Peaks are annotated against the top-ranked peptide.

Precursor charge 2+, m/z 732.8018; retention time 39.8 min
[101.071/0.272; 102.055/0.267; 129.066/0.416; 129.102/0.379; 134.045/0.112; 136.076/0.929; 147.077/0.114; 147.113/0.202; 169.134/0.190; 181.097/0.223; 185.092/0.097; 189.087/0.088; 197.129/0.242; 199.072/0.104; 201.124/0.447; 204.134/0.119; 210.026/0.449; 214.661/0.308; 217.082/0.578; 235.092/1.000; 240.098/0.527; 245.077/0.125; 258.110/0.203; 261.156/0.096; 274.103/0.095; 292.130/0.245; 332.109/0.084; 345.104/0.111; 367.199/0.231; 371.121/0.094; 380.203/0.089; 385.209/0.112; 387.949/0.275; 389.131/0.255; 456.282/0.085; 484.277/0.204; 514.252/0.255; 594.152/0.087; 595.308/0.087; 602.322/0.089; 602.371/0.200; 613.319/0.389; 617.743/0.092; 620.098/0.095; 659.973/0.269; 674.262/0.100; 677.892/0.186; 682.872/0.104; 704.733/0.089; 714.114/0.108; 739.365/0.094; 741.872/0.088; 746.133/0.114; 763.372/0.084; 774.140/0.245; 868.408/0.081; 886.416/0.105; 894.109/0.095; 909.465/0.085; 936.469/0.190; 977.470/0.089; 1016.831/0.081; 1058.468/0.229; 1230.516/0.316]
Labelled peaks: 102.055 -> E immonium, 134.045 -> y1, 169.134 -> a2, 197.129 -> b2, 217.082 -> y2-H2O, 235.092 -> y2, 274.103 -> int. EGS, 332.109 -> y3-H2O, 345.104 -> int. GDGD, 385.209 -> int. PSSL, 389.131 -> y4-H2O, 456.282 -> a5, 484.277 -> b5, 514.252 -> int. PSSLE, 595.308 -> b6-H2O, 613.319 -> b6, 739.365 -> b8-H2O, 868.408 -> b9-H2O, 886.416 -> b9, 1058.468 -> b11, 1230.516 -> b13
Candidate peptides:
* VPSSLEGSEGDGDTD - 0.99
Mods: none | Formula: C57H89N15O30 | Calculated mass: 1463.5900 Da | Mass error: -0.6 ppm | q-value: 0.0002 | Protein: Pseudouridylate synthase 1 homolog (Pus1, Q9WU56) | Residues the ladder does not order: V1-P2, S3-L5, G7-E9, G10-D11, G12-D13

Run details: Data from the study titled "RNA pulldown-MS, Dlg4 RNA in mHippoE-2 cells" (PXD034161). The sample comes from Mus musculus. Cleavage enzyme: trypsin. Tandem mass spectra were obtained on Q Exactive HF.